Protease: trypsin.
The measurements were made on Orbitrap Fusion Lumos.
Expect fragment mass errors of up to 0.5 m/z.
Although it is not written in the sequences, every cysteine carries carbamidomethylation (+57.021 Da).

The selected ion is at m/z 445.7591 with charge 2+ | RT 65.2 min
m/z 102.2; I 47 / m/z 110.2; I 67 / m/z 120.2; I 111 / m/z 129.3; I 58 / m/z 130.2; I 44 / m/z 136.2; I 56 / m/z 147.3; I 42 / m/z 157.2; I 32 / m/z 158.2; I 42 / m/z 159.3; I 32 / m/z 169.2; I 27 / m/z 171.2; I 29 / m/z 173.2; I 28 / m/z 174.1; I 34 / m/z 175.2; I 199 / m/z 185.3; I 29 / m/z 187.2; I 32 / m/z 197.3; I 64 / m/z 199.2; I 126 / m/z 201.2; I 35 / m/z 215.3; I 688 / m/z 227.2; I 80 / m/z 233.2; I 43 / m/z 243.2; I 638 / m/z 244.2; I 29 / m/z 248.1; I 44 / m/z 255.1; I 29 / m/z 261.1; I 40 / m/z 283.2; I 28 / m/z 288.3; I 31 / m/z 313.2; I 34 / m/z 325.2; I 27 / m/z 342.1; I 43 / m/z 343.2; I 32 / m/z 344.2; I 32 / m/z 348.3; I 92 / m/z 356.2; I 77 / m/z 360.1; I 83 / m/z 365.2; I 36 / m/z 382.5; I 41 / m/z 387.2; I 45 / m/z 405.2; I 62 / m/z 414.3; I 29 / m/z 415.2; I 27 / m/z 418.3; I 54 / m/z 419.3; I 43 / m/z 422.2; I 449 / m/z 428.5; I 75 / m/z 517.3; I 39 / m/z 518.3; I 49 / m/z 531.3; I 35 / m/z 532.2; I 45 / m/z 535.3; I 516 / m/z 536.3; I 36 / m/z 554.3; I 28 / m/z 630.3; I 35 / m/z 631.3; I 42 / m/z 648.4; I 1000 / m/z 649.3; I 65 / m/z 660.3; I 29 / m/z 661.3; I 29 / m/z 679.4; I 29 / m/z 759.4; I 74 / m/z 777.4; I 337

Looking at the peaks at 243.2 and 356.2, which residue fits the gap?
The residue mass of leucine or isoleucine (L/I) is 113.1, which matches the gap of 113.0.

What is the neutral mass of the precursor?
Neutral mass: 889.504 Da; formula: (m/z − 1.00728) × 2.

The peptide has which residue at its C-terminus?
The residue is arginine (R).

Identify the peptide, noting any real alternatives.
LELLGW[+3.9949]R
ID confidence: fairly high
Next best: none in contention

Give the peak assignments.
175.2 → y1
365.2 → y2
422.2 → y3
535.3 → y4
648.4 → y5
777.4 → y6
243.2 → b2
356.2 → b3
348.3 → y2-NH3
405.2 → y3-NH3
518.3 → y4-NH3
215.3 → a2
536.3 → y4 iso1
649.3 → y5 iso1

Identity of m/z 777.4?
Peak m/z 777.4 -> y6: the last 6 residues (ELLGWR), charge 1+.

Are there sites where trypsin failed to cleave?
Count: 0.